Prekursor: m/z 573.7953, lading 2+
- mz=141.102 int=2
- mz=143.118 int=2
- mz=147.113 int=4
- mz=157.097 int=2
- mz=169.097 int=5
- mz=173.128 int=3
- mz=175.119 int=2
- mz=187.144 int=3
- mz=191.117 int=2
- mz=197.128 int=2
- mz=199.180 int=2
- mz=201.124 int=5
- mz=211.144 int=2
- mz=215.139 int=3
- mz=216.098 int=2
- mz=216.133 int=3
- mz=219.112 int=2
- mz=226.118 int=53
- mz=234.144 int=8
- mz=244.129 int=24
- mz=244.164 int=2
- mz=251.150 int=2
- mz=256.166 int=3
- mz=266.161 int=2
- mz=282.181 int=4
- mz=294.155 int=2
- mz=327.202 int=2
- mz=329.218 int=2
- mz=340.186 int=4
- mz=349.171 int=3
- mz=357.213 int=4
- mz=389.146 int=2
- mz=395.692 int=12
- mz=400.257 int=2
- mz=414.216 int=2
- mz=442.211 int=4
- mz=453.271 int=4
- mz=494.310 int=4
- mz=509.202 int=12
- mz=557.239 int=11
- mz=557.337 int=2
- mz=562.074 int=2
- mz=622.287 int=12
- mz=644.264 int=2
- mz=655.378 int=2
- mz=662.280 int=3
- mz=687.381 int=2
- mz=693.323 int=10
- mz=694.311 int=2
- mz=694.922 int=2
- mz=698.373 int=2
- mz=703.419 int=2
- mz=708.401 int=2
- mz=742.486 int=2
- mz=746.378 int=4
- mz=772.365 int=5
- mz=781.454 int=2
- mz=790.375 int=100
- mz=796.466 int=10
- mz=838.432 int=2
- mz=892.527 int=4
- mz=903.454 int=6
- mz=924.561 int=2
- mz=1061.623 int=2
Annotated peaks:
- y1, 147.113
- y2, 234.144
- y3, 349.171
- y4, 509.202
- y5, 622.287
- y6, 693.323
- y7, 790.375
- y7^2, 395.692
- y8, 903.454
- b2, 244.129
- b3, 357.213
- y7-18, 772.365
- b2-18, 226.118
- a2, 216.133
- a3, 329.218
- internal PA-28, 141.102
- internal PA, 169.097
- internal LP, 211.144
- internal LPA, 282.181
- internal LC(+57.02)D, 389.146
- internal PALC(+57.02), 442.211
- internal PALC(+57.02)D, 557.239
Candidates, best first:
* (+43.01)-SLLPALC(+57.02)DSK (0.99)
Chemical formula: C48H83N13O17S | Calculated mass: 1145.5751 Da | Error: +0.9 ppm | Explained intensity: 72% | Backbone bonds with an ion: 8 of 9 | Source protein: DNA repair nuclease/redox regulator APEX1 (APEX1, P27695) | Observed mass: 1145.576 Da | Order not fixed by the main ion series: S1-L2

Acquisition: Species: Homo sapiens. Sample conditions: strain: NB4; material: cells; medium: RPMI-1640; method: label-free nanoLC-MS/MS, Q Exactive, Top10 HCD. Acquired with HCD fragmentation.